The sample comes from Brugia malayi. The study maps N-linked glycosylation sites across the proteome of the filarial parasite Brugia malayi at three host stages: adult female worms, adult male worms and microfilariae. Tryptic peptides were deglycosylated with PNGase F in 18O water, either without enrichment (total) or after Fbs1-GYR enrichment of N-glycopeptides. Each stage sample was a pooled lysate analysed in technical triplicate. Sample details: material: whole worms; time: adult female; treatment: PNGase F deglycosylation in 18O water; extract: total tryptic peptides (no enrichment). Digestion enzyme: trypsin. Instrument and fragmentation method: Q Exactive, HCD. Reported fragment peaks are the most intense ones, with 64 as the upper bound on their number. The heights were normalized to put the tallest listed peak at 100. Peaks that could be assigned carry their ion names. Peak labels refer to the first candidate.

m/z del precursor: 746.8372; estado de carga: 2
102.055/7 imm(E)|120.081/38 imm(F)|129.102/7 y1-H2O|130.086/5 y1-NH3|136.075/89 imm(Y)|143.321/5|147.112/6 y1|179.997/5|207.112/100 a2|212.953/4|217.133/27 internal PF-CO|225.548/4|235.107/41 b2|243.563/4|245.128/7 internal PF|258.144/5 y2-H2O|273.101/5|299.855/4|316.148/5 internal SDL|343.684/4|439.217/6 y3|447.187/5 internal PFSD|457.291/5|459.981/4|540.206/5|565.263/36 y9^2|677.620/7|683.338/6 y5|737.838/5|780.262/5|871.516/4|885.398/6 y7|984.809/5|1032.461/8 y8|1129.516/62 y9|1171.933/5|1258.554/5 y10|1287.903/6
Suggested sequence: AYEPFSDLMYEK, probability 0.99
Elemental formula: C69H97N13O22S
Mass error: +0.4 ppm
Backbone bonds with an ion: 7 of 11
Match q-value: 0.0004
Species: Brugia malayi
Measured neutral mass: 1491.660 Da